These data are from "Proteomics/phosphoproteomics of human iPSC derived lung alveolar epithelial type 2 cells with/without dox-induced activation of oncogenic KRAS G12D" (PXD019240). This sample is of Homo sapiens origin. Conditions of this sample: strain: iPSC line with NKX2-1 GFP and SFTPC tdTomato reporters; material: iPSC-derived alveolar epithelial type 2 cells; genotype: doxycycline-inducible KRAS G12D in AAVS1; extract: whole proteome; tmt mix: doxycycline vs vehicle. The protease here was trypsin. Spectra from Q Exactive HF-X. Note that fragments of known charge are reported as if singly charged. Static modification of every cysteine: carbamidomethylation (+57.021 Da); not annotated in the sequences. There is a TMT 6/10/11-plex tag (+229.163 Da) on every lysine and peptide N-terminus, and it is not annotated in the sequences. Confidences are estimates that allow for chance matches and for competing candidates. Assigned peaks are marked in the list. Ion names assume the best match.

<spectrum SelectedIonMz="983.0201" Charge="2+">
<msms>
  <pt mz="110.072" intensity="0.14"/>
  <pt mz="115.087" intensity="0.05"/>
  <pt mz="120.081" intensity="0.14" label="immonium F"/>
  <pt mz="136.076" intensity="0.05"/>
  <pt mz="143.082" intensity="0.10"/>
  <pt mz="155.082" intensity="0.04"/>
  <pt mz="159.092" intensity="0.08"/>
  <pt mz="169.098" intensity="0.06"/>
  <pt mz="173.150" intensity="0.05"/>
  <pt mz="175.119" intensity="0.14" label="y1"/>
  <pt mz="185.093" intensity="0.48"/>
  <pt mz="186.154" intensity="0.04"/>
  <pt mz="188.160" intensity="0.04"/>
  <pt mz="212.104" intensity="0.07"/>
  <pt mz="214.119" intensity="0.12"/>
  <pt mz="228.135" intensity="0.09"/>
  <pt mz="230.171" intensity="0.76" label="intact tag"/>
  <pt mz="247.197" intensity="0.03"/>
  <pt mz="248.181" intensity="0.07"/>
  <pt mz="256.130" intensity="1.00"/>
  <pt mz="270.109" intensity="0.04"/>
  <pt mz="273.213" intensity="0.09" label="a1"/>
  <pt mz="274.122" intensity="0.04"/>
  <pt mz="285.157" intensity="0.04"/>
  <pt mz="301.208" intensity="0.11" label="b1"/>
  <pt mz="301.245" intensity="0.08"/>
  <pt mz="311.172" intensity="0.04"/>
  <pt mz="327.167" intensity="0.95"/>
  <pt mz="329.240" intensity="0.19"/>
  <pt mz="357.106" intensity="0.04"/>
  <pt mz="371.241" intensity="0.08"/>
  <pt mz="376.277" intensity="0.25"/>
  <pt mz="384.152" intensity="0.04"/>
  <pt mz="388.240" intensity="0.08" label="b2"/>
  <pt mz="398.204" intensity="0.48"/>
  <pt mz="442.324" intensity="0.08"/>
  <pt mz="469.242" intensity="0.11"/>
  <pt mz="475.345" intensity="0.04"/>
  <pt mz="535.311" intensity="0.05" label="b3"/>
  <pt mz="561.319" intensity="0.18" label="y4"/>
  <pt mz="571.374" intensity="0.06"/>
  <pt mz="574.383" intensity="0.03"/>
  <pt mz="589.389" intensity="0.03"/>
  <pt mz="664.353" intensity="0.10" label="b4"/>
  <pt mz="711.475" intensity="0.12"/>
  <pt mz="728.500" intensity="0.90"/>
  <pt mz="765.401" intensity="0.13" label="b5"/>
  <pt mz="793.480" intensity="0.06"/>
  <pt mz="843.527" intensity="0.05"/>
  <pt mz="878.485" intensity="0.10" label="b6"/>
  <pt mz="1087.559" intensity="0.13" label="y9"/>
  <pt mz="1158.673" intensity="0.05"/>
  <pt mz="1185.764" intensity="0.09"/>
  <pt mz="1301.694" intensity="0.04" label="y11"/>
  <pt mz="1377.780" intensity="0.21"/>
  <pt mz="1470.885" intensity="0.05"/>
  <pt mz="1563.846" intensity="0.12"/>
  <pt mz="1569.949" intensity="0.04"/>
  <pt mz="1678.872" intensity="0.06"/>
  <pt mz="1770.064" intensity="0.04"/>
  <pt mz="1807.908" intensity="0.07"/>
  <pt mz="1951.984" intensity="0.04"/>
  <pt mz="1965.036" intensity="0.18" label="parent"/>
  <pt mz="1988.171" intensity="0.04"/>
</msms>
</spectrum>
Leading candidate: ASFETLPNISDLCLR [90%]
Calculated mass: 1964.0240 Da
Precursor mass error: +0.8 ppm
Explained intensity: 24%
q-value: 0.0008
Measured neutral mass: 1964.026 Da
Stretches of unproven order: P7-D11, L12-L14